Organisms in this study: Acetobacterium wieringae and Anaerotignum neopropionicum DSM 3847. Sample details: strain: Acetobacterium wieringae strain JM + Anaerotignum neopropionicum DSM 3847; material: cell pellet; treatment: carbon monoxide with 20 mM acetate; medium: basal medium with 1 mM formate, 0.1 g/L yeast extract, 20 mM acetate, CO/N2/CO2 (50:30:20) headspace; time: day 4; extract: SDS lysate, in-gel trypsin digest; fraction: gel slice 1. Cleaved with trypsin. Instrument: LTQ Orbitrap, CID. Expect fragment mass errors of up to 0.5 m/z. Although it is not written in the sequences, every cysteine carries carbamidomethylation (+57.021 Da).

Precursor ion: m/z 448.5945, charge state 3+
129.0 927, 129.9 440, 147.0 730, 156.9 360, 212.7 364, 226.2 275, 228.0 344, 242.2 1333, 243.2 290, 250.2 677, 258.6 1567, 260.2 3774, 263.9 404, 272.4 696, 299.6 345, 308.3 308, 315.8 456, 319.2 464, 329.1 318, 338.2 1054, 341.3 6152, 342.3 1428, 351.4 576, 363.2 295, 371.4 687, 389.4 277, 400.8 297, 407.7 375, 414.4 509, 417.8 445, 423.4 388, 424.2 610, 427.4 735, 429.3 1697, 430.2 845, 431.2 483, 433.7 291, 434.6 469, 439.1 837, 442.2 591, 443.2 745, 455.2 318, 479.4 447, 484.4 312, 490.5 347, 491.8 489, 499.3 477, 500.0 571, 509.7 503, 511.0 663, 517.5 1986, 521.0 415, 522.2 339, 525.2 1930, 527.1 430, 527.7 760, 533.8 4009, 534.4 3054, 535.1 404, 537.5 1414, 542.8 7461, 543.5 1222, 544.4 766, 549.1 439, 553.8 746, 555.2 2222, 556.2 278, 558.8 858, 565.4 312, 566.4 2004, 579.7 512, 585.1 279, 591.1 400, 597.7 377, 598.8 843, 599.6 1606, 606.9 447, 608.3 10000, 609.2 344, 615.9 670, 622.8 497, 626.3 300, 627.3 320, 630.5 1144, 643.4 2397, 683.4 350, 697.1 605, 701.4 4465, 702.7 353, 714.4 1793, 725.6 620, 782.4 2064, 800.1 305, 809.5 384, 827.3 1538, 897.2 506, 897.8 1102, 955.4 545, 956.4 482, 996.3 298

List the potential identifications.
KGCTPVALKELK
Confidence in the match: 99%

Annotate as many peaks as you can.
- y(2), 260.2
- y(3), 389.4
- y(4), 517.5
- y(5), 630.5
- y(6), 701.4
- y(8), 897.8
- y(11) 2+, 608.3
- b(6), 643.4
- b(7), 714.4
- b(8), 827.3
- b(10) 2+, 542.8
- y(1)-H2O, 129.0
- y(2)-H2O, 242.2
- b(4)-H2O, 429.3
- b(10)-H2O 2+, 533.8
- b(11) 2+ or y(11)-H2O 2+, 599.6

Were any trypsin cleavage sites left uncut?
2 left uncut: after K1 and K9.

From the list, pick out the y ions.
y2, y3, y4, y5, y6, y8 and y11.

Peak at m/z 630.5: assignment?
m/z: 630.5 | Ion: y(5) | Description: the last 5 residues (LKELK), charge 1+

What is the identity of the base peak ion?
m/z 608.3 is labelled y(11) 2+, which refers to the last 11 residues (GCTPVALKELK), charge 2+.